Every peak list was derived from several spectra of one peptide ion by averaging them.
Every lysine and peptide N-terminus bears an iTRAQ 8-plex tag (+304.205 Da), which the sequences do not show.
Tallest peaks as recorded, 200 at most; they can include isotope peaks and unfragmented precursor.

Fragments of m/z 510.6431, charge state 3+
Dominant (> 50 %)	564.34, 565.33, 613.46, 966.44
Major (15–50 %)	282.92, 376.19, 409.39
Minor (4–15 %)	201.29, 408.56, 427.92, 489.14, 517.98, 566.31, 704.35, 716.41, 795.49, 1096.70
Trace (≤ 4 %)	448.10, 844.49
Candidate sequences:
#1 ASQFDLLK (confidence 0.85)
#2 something else (confidence 0.15)
Modifications: only the fixed ones | Elemental formula: C56[13C]14H116N16[15N]2O19 | Calculated monoisotopic mass: 1528.9075 Da | Intensity explained: 53% | Residues whose order the peaks leave open: S2-L6, L7-K8
Marked peaks: y2++ at 282.92, b1 at 376.19, y2 at 564.34, b6 at 966.44

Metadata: Biological source: Arabidopsis thaliana. Dissociation method: CID. Fragments were measured at unit resolution, so match them within 0.5 m/z.